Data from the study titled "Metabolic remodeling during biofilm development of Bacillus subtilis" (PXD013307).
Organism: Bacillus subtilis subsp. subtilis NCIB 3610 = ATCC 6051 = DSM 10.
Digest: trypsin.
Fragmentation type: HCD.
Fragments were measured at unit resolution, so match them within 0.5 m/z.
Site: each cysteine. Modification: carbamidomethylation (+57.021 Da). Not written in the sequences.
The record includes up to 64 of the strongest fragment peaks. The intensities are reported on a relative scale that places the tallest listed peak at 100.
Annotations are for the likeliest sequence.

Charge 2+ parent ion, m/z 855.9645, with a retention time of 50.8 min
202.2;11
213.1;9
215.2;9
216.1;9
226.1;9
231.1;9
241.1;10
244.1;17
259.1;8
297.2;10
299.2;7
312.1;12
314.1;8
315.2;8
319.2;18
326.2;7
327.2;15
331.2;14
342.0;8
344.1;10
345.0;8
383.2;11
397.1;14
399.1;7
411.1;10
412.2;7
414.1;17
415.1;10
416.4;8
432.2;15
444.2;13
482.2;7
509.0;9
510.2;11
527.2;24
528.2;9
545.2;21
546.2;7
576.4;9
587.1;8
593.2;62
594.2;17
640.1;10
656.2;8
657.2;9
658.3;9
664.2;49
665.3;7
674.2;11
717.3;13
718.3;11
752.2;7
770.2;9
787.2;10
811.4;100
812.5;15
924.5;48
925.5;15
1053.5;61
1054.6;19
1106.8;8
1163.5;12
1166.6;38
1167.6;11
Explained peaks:
b3-H2O 297.2
y2 312.1
b3 315.2
y3 383.2
b4 444.2
b5-H2O 527.2
b5 545.2
b5 13C 546.2
y5 593.2
y5 13C 594.2
b6 658.3
y6 664.2
y6 13C 665.3
b7 787.2
y7 811.4
y7 13C 812.5
y8 924.5
y8 13C 925.5
y9 1053.5
y9 13C 1054.6
y10 1166.6
y10 13C 1167.6
Candidate sequences:
* ISNETLEIFAPLAHR, 0.99
Chemical formula: C77H123N21O23; Error: +2.6 ppm; Intensity explained: 57%; Bonds covered: 10 of 14; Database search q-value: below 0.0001; Taxon: Bacillus subtilis; Neutral mass: 1709.914 Da